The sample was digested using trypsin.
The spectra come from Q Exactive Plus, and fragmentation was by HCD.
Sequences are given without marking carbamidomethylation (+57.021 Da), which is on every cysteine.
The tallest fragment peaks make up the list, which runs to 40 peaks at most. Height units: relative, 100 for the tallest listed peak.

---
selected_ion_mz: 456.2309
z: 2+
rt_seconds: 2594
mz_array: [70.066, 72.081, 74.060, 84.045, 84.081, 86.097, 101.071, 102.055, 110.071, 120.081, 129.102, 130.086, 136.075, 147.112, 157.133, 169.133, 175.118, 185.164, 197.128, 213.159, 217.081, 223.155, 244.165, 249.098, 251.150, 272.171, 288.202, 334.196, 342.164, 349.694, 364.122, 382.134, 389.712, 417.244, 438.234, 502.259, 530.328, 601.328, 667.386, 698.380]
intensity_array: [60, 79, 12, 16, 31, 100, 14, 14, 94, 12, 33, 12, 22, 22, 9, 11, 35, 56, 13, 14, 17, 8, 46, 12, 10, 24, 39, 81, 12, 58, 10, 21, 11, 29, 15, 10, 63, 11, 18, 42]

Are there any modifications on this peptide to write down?
No, none to report.

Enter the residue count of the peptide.
7 amino acid residues.

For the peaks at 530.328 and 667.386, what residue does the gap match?
The distance between the peaks is 137.058, which fits the residue mass of histidine (H), 137.059.

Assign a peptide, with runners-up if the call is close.
DEHLELR
P(correct): 0.99

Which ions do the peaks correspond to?
Imm-E-H2O at 84.045; Imm-L/I at 86.097; Imm-E at 102.055; Imm-H at 110.071; y1 at 175.118; a2 at 217.081; int(HL-CO) at 223.155; int(HL) at 251.150; y2 at 288.202; y5^2 at 334.196; b3-H2O at 364.122; b3 at 382.134; y6-H2O^2 at 389.712; y3 at 417.244; y4 at 530.328; y5 at 667.386

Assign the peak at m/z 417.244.
The ion y3 accounts for m/z 417.244: the last 3 residues (ELR), charge 1+.

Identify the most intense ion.
At m/z 86.097: Imm-L/I, corresponding to the immonium ion of leucine or isoleucine.

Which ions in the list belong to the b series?
b3.